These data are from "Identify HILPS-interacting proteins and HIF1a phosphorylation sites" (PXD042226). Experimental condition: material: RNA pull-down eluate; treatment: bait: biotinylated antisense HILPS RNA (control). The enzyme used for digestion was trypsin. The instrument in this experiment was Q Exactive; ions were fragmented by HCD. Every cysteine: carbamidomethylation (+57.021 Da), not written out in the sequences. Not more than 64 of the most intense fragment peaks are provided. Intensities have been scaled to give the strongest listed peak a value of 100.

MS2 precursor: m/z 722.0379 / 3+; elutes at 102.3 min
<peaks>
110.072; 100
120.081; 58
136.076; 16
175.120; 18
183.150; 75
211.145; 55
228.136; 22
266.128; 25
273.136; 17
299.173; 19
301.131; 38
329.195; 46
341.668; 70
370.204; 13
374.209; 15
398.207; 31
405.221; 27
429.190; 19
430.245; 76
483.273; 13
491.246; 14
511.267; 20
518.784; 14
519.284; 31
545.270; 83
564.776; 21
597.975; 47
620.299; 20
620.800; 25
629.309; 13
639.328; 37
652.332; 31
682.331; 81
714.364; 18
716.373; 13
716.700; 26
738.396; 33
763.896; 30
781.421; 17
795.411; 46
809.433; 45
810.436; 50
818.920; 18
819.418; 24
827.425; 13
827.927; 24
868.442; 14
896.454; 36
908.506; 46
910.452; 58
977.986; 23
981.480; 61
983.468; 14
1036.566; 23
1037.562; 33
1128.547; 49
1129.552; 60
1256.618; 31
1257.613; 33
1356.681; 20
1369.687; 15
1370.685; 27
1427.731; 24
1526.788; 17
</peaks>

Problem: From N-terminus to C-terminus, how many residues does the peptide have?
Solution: It contains 19 residues.

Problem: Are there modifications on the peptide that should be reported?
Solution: None.

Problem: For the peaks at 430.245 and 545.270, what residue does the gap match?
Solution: They sit 115.025 apart, and that matches aspartate (D) (residue mass 115.027).

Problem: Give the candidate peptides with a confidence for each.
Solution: PIYHQVAVQFADLHDTPGR (99%)

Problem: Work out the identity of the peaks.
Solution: 175.120 [y(1)], 329.195 [y(3)], 430.245 [y(4)], 545.270 [y(5)], 273.136 [y(5)^2], 682.331 [y(6)], 341.668 [y(6)^2], 795.411 [y(7)], 398.207 [y(7)^2], 910.452 [y(8)], 981.480 [y(9)], 491.246 [y(9)^2], 1128.547 [y(10)], 564.776 [y(10)^2], 1256.618 [y(11)], 827.425 [y(15)^2], 211.145 [b(2)], 374.209 [b(3)], 511.267 [b(4)], 639.328 [b(5)], 738.396 [b(6)], 809.433 [b(7)], 405.221 [b(7)^2], 908.506 [b(8)], 1036.566 [b(9)], 518.784 [b(9)^2], 1369.687 [b(12)], 810.436 [b(14)^2], 620.299 [y(11)-NH3^2], 818.920 [y(15)-NH3^2], 183.150 [a(2)], 483.273 [a(4)], 716.373 [parent-NH3^3], 228.136 [QV internal], 266.128 [HQ internal], 299.173 [QVA internal], 301.131 [YH internal], 429.190 [YHQ internal], 110.072 [immonium H], 120.081 [immonium F], 136.076 [immonium Y], 620.800 [y(11)-NH3^2 isotope], 819.418 [y(15)-NH3^2 isotope], 827.927 [y(15)^2 isotope], 1129.552 [y(10) isotope], 1257.613 [y(11) isotope]

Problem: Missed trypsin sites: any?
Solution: None present.